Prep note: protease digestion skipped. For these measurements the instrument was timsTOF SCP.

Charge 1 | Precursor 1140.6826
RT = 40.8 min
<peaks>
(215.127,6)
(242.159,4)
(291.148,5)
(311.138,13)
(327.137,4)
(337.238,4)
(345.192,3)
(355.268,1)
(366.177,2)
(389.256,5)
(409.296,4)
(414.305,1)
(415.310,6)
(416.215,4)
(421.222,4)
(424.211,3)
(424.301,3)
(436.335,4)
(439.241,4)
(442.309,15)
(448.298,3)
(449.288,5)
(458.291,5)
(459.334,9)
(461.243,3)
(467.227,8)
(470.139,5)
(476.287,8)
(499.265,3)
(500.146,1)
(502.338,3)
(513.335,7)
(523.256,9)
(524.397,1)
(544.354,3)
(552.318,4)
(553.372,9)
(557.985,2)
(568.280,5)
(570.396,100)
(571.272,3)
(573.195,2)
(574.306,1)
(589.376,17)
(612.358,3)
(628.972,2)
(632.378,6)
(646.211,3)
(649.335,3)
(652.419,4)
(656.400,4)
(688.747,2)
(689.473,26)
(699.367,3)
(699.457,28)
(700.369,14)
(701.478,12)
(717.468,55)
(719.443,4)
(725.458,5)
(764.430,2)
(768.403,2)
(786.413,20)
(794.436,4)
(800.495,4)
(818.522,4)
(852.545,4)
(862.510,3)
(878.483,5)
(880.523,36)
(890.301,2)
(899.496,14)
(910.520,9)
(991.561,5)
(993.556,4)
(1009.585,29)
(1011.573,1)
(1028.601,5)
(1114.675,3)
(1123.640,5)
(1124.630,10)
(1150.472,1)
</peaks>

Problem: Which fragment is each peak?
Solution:
m/z 424.211: y3
m/z 571.272: y4
m/z 699.367: y5
m/z 786.413: y6
m/z 899.496: y7
m/z 355.268: b3
m/z 442.309: b4
m/z 570.396: b5
m/z 717.468: b6
m/z 880.523: b7
m/z 1009.585: b8
m/z 768.403: y6-H2O
m/z 424.301: b4-H2O
m/z 553.372: b5-NH3
m/z 699.457: b6-H2O
m/z 862.510: b7-H2O
m/z 991.561: b8-H2O
m/z 414.305: a4
m/z 689.473: a6
m/z 852.545: a7
m/z 1123.640: precursor-NH3
m/z 311.138: int. FY
m/z 439.241: int. KFY
m/z 476.287: int. LSKF
m/z 568.280: int. KFYE

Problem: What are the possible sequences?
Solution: KLLSKFYEL (99%)

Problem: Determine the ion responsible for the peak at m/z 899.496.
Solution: Assignment for m/z 899.496: y7, i.e. the last 7 residues (LSKFYEL), charge 1+.

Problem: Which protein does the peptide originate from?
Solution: Ubiquitin carboxyl-terminal hydrolase 48 (USP48, Q86UV5), residues 231 to 239.

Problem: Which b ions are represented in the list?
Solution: b3, b4, b5, b6, b7 and b8.

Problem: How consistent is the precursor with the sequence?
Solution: The error is +14.3 ppm, given a calculated m/z of 1140.6663.